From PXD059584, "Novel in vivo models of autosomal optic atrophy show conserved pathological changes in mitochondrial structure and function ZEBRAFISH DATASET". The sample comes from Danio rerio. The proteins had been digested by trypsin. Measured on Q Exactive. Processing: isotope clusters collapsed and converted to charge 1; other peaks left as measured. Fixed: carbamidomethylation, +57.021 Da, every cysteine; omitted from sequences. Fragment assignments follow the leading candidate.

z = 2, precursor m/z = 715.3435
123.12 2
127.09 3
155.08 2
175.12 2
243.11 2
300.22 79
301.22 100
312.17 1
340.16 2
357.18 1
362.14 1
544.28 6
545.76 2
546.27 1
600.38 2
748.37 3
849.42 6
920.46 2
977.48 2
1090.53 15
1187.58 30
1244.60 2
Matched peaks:
mz,ion
175.12,y1
544.28,y6
748.37,y8
849.42,y9
920.46,y10
977.48,y11
1090.53,y12
545.76,y12(2+)
1187.58,y13
1244.60,y14
243.11,b4
340.16,b5
312.17,a5
Putative peptide: GGAGPP(ox)GATGFP(ox)GAAGR, probability 0.75
Neutral mass: 1428.672 Da